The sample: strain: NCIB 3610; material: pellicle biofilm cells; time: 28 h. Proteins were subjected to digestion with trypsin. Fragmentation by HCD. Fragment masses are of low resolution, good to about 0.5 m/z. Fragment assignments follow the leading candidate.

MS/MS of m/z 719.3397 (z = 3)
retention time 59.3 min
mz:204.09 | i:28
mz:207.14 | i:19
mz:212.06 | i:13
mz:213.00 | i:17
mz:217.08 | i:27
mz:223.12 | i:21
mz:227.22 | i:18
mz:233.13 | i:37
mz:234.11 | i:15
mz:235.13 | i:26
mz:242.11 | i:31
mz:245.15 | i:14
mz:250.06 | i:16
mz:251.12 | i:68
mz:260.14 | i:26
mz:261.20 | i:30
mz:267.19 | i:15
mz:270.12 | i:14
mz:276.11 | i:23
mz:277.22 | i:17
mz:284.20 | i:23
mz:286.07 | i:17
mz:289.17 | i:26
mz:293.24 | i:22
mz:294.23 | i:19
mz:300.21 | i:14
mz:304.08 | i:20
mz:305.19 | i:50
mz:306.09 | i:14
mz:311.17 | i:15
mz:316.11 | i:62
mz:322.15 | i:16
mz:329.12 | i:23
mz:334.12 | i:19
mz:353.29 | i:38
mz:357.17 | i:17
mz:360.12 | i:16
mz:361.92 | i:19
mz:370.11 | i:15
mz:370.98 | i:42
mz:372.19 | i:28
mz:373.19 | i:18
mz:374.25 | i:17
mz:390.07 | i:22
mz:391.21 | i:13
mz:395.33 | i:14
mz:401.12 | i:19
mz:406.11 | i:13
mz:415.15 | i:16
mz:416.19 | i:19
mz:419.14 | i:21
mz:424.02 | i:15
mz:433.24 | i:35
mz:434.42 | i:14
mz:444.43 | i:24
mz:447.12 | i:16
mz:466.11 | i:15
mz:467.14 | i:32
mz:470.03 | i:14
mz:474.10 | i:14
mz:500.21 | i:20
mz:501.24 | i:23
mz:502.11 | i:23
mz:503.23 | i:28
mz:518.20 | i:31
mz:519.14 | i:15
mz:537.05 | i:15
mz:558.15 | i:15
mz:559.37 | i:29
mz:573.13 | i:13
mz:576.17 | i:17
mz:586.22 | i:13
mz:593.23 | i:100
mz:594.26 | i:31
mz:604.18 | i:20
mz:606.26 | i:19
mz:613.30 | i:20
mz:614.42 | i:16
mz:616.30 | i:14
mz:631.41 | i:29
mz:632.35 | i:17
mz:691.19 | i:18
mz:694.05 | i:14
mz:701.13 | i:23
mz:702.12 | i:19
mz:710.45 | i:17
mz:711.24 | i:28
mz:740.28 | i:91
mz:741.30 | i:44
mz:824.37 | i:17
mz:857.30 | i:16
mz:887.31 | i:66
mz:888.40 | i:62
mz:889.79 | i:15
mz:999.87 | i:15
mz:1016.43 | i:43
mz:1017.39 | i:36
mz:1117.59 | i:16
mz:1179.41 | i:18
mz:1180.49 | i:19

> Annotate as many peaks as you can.
| m/z | ion |
|---|---|
| 204.09 | y2 +GK |
| 305.19 | y3 +T |
| 433.24 | y4 +Q |
| 593.23 | y5 +C[Carbamidomethyl] |
| 740.28 | y6 +F |
| 887.31 | y7 +F |
| 1016.43 | y8 +E |
| 1179.41 | y9 +Y |
| 235.13 | b2 +FS |
| 334.12 | b3 +V |
| 518.20 | b5 +LA |
| 631.41 | b6 +L |
| 415.15 | y4-H2O |
| 416.19 | y4-NH3 |
| 576.17 | y5-NH3 |
| 500.21 | b5-H2O |
| 613.30 | b6-H2O |
| 217.08 | b2-H2O or y4^2 |
| 434.42 | y4 13C |
| 519.14 | b5 13C |
| 594.26 | y5 13C |
| 741.30 | y6 13C |

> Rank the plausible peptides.
FSVLALGDSSYEFFC[Carbamidomethyl]QTGK - confident

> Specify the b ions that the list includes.
b2, b3, b5 and b6.

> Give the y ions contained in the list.
y2, y3, y4, y5, y6, y7, y8 and y9.